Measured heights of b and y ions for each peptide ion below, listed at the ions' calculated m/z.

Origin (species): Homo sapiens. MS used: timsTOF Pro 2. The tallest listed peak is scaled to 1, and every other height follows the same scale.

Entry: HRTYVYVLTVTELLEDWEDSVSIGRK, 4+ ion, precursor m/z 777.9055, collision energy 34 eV
329.177,"0.62" = b5^2+;
410.709,"0.57" = b6^2+;
460.243,"0.21" = b7^2+;
516.785,"0.82" = b8^2+;
616.843,"0.54" = b10^2+;
646.318,"0.36" = y11^2+;
657.347,"0.26" = b5;
667.367,"0.44" = b11^2+;
710.839,"0.55" = y12^2+;
788.430,"0.46" = b13^2+;
820.410,"0.28" = b6;
823.923,"0.63" = y14^2+;
888.444,"0.67" = y15^2+;
919.478,"0.05" = b7;
938.968,"1.00" = y16^2+;
988.502,"0.52" = y17^2+;
990.521,"0.64" = y9;
1032.562,"0.57" = b8;
1039.026,"0.21" = y18^2+;
1095.568,"0.49" = y19^2+;
1124.568,"0.25" = b18^2+;
1232.679,"0.31" = b10

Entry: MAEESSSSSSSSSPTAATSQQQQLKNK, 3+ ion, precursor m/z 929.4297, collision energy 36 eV
332.127,"0.42" = b3;
635.234,"1.00" = b6;
722.266,"0.46" = b7;
758.452,"0.52" = y6;
809.298,"0.98" = b8;
815.431,"0.32" = y15^2+;
945.979,"0.75" = y18^2+;
983.362,"0.79" = b10;
989.495,"0.88" = y19^2+;
1033.011,"0.77" = y20^2+;
1070.394,"0.10" = b11;
1076.527,"0.60" = y21^2+;
1120.043,"0.84" = y22^2+;
1157.426,"0.52" = b12;
1163.559,"0.63" = y23^2+;
1228.081,"0.66" = y24^2+;
1263.567,"0.99" = b25^2+

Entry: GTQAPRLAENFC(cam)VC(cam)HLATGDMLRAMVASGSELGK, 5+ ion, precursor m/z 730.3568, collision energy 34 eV
287.135,"0.90" = b3;
317.218,"0.94" = y3;
358.172,"0.77" = b4;
446.261,"0.21" = y4;
533.293,"0.80" = y5;
590.314,"1.00" = y6;
593.304,"0.78" = b11^2+;
603.319,"0.89" = y12^2+;
677.346,"0.96" = y7;
725.381,"0.64" = y14^2+;
748.384,"0.65" = y8;
782.895,"0.66" = y15^2+;
795.447,"0.63" = b8;
861.929,"0.52" = y17^2+;
897.448,"0.94" = y18^2+;
924.490,"0.71" = b9;
953.990,"0.56" = y19^2+;
1022.519,"0.41" = y20^2+;
1038.533,"0.34" = b10;
1102.535,"0.49" = y21^2+;
1205.631,"0.22" = y12;
1444.700,"0.19" = b13

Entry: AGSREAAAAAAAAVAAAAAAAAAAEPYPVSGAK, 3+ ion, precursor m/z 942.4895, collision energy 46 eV
362.203,"0.67" = y4;
409.724,"0.52" = y8^2+;
499.754,"0.53" = b12^2+;
501.242,"0.33" = b5;
535.273,"0.81" = b13^2+;
558.325,"0.91" = y6;
584.807,"0.54" = b14^2+;
620.326,"0.79" = b15^2+;
643.316,"0.36" = b7;
655.844,"0.69" = b16^2+;
691.363,"0.74" = b17^2+;
714.353,"0.33" = b8;
721.388,"0.24" = y7;
726.881,"0.44" = b18^2+;
762.400,"0.70" = b19^2+;
785.390,"0.41" = b9;
797.918,"0.48" = b20^2+;
818.441,"1.00" = y8;
829.431,"0.10" = y19^2+;
833.437,"0.05" = b21^2+;
856.427,"0.04" = b10;
868.956,"0.45" = b22^2+;
904.474,"0.50" = b23^2+;
927.464,"0.26" = b11;
939.993,"0.18" = b24^2+;
947.483,"0.33" = y9;
998.501,"0.45" = b12;
1004.514,"0.39" = b25^2+;
1018.520,"0.64" = y10;
1069.538,"0.20" = b13;
1089.557,"0.59" = y11;
1160.595,"0.56" = y12;
1168.607,"0.52" = b14;
1231.632,"0.32" = y13;
1232.633,"0.19" = b29^2+;
1239.644,"0.29" = b15;
1302.669,"0.34" = y14;
1304.659,"0.38" = b31^2+;
1305.685,"0.33" = y30^2+;
1310.681,"0.19" = b16;
1373.706,"0.60" = y15;
1381.718,"0.19" = b17;
1444.743,"0.17" = y16;
1515.780,"0.37" = y17;
1594.830,"0.29" = b20

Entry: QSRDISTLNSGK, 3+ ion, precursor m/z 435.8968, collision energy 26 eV
291.166,"0.29" = y3;
372.199,"0.94" = b3;
405.209,"1.00" = y4;
451.241,"0.27" = b8^2+;
487.226,"0.30" = b4;
508.262,"0.45" = b9^2+;
518.293,"0.48" = y5;
589.312,"0.45" = y11^2+;
600.310,"0.55" = b5;
619.341,"0.50" = y6;
687.342,"0.36" = b6;
706.373,"0.25" = y7;
788.390,"0.74" = b7;
819.457,"0.31" = y8